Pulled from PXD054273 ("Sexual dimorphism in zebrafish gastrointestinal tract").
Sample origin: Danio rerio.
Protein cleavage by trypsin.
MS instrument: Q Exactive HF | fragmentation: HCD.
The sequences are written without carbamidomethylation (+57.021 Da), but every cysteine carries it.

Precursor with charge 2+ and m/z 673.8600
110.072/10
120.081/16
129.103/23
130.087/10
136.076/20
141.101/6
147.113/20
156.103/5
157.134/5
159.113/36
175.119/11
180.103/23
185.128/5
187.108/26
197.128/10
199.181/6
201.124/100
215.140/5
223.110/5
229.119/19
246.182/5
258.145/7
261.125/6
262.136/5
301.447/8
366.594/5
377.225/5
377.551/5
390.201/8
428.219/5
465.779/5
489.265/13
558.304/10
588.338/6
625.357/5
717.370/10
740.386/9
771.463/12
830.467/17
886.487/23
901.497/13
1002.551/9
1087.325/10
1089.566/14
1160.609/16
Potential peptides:
1) SVASTALEVVQDK (almost certain, 99%)
Monoisotopic mass: 1345.7089 Da | Precursor mass error: -2.6 ppm | Matched intensity: 40% | Protein match: Phospholipase A-2-activating protein (plaa, Q7SXM2) | Position in protein: 729-741 | Specificity: one end was not made by the enzyme | Stretches of unproven order: S1-V2
Fragment assignments:
147.11: y1
262.14: y2
390.20: y3
489.27: y4
588.34: y5
717.37: y6
830.47: y7
901.50: y8
1002.55: y9
1089.57: y10
1160.61: y11
187.11: b2
258.15: b3
129.10: y1-H2O
130.09: y1-NH3
428.22: b5-H2O
159.11: a2